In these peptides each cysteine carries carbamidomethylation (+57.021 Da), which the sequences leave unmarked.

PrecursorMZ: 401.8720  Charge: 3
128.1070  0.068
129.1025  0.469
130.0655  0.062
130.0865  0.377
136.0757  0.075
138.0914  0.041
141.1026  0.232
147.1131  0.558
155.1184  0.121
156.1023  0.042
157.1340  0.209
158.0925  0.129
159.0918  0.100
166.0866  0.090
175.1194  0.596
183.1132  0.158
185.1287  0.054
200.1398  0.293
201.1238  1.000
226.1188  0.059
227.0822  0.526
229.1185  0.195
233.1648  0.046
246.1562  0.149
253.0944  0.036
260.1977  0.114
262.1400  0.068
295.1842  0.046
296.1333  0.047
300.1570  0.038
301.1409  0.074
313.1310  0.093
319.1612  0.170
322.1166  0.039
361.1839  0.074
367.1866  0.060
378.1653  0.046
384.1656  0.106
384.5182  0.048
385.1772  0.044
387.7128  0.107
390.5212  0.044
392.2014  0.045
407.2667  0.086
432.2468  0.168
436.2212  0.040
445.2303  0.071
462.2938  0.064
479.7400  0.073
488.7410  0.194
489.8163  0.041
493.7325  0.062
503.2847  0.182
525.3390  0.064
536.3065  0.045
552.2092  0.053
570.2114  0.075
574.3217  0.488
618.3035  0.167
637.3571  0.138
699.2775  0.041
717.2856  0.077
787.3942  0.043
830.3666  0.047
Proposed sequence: NLSDHTEFIK
Confidence: confident
Monoisotopic mass: 1202.5932 Da; Backbone bonds with an ion: 8 of 9; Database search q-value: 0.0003; Precursor neutral mass: 1202.594 Da; Order not shown by the fragments: N1-L2
Interpreted peaks: 147.1131 [y1], 260.1977 [y2], 407.2667 [y3], 536.3065 [y4], 637.3571 [y5], 387.7128 [y6²⁺], 445.2303 [y7²⁺], 488.7410 [y8²⁺], 129.1025 [y1-H2O], 130.0865 [y1-NH3], 436.2212 [y7-H2O²⁺], 479.7400 [y8-H2O²⁺], 200.1398 [a2], 378.1653 [int. TEF]

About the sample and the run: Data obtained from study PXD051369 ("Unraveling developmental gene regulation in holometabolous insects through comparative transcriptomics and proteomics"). Sample from Bombyx mori. Experimental condition: material: whole animal; time: pupa, day 3 post-pupation; stage: pupa. Proteolytic enzyme: trypsin. Instrument: Orbitrap Exploris 480; fragmentation: HCD.